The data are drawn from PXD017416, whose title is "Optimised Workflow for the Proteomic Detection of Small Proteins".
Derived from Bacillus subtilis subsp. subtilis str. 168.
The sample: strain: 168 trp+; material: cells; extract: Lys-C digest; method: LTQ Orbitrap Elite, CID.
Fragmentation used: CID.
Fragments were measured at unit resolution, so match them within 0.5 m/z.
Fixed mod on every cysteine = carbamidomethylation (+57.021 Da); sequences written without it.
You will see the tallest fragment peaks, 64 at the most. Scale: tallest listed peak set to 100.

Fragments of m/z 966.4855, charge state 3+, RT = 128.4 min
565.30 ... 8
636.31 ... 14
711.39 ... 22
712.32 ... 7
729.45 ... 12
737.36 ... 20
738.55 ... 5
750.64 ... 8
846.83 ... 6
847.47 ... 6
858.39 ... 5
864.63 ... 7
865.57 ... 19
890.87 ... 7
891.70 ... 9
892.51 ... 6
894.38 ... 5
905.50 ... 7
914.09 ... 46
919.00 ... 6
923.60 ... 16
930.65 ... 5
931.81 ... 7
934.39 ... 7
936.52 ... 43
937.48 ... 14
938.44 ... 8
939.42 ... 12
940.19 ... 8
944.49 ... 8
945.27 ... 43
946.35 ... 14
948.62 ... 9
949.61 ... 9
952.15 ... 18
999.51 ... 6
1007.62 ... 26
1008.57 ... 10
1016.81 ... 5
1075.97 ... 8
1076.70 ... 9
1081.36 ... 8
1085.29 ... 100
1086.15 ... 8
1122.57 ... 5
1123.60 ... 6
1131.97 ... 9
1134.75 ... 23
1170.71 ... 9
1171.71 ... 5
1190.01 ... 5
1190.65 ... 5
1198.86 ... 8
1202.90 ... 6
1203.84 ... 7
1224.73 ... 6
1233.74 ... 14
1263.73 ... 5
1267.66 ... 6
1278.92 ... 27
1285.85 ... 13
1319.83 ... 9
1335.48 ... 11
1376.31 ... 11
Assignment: EVLCQVPISTKEDIDYAAQTAAEAFK
P(correct): 0.90
Lower-ranked matches: none
Elemental formula: C127H201N31O44S
Matched intensity: 56%
Cleavages seen: 17 of 25
From protein: Malonate-semialdehyde dehydrogenase (iolA, P42412)
Location: 33-58
Neutral mass: 2896.435 Da
Order taken from the database: P7-I8, S9-D13, E23-K26
Fragment ions: y(5) (565.30), y(6) (636.31), b(6)-H2O (711.39), b(6) (729.45), y(7) (737.36), y(7) M+1 (738.55), b(13)²⁺ (750.64), b(15)²⁺ (864.63), y(8) (865.57), y(25)³⁺ (923.60), y(9) (936.52), y(9) M+1 (937.48), b(8) (939.42), y(10) (1007.62), y(10) M+1 (1008.57), b(19)²⁺ (1081.36), y(20)²⁺ (1085.29), b(20)²⁺ (1131.97), y(21)²⁺ (1134.75), y(11) (1170.71), y(11) M+1 (1171.71), y(22)²⁺ (1198.86), b(22)²⁺ (1202.90), y(23)²⁺ (1278.92), y(12) (1285.85), y(24)²⁺ (1335.48)